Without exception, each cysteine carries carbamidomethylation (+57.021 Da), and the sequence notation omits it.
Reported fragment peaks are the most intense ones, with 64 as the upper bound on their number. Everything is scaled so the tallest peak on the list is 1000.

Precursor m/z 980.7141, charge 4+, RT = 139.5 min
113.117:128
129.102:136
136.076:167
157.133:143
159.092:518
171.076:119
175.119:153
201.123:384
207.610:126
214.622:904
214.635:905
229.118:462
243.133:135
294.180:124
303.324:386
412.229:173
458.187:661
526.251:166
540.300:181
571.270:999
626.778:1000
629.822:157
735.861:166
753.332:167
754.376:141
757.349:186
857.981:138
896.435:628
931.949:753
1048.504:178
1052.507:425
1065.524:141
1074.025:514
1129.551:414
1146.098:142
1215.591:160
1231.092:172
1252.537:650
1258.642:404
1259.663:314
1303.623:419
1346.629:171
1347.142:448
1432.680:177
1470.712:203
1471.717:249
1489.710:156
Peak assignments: [(412.229, "y3"), (1048.504, "y9"), (1258.642, "y11"), (629.822, "y11^2+"), (1470.712, "y13"), (735.861, "y13^2+"), (896.435, "y16^2+"), (931.949, "y17^2+"), (1074.025, "y20^2+"), (1231.092, "y22^2+"), (1346.629, "y25^2+"), (229.118, "b2"), (458.187, "b4"), (571.270, "b5"), (757.349, "b6"), (129.102, "y1-18"), (1129.551, "y21-17^2+"), (201.123, "a2"), (159.092, "imm W"), (1347.142, "y25^2+ 13C"), (1471.717, "y13 13C")]
Rank 1: DLDNIWWDGLSGSWQNAVAPSHPDPIAGNHAWHQK - good
Formula: C177H247N51O52
Theoretical neutral mass: 3918.8251 Da
Mass error: +0.6 ppm
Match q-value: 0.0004
Neutral mass: 3918.827 Da
Order not shown by the fragments: D1-L2, D3-N4, W7-L10, S11-S13, W14-Q15, N16-V18, P20-H22, P23-D24, P25-I26, A27-W32, H33-K35

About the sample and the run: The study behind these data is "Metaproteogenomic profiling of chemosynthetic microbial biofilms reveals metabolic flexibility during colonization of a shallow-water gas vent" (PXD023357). Sample details: organism: microbial mat metagenome (Epsilon- and Gammaproteobacteria); material: filamentous microbial biofilm; setting: shallow-water marine gas vent, about 3 m depth; extract: total protein, Laemmli buffer and urea, in-gel trypsin digest; method: label-free nanoLC-MS/MS, C18, Q Exactive HF, data-dependent acquisition. Digestion of the proteins employed trypsin.